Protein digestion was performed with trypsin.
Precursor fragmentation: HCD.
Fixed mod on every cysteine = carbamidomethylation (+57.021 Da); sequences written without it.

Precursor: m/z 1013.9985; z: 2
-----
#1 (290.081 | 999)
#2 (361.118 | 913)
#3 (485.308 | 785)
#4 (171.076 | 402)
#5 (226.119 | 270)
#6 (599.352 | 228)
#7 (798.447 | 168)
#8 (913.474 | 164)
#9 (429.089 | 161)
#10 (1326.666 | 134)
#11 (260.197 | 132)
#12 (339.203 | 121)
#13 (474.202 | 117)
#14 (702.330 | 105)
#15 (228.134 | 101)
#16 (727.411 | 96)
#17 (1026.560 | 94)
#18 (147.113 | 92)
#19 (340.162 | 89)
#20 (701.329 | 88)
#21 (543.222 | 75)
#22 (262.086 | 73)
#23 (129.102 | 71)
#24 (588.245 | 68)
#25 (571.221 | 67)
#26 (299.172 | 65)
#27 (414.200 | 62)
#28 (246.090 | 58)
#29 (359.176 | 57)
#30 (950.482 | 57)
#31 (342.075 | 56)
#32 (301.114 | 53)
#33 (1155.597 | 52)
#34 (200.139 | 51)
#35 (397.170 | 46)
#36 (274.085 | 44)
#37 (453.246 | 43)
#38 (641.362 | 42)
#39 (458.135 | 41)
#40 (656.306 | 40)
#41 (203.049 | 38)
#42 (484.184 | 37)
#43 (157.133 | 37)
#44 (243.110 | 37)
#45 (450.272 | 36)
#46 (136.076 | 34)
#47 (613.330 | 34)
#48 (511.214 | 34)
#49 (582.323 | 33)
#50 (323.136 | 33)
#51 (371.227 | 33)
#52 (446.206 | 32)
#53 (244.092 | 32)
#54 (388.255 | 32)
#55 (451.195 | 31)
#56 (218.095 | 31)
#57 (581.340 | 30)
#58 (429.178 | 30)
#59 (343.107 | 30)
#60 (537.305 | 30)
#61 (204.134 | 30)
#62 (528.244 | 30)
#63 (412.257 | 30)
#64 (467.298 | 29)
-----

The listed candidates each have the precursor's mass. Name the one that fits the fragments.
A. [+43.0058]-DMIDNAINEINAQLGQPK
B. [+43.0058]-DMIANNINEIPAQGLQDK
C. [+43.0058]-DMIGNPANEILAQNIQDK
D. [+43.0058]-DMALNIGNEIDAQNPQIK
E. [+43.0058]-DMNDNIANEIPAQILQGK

The peptide is [+43.0058]-DMALNIGNEIDAQNPQIK (D). Totals of matched b and y ions: 2 for A, 4 for B, 2 for C, 16 for D and 4 for E.

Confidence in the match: confident, 99%
Peak annotations: 147.113: y1; 260.197: y2; 388.255: y3; 485.308: y4; 599.352: y5; 727.411: y6; 798.447: y7; 913.474: y8; 1026.560: y9; 1155.597: y10; 1326.666: y12; 290.081: b2; 361.118: b3; 474.202: b4; 588.245: b5; 701.329: b6; 129.102: y1-H2O; 371.227: y3-NH3; 467.298: y4-H2O; 582.323: y5-NH3; 343.107: b3-H2O; 571.221: b5-NH3; 262.086: a2; 446.206: a4; 200.139: internal-LN-CO; 226.119: internal-PQ; 228.134: internal-LN; 243.110: internal-QN; 244.092: internal-NE; 299.172: internal-ALN; 301.114: internal-GNE; 339.203: internal-PQI; 340.162: internal-QNP; 412.257: internal-ALNI; 414.200: internal-IGNE; 453.246: internal-NPQI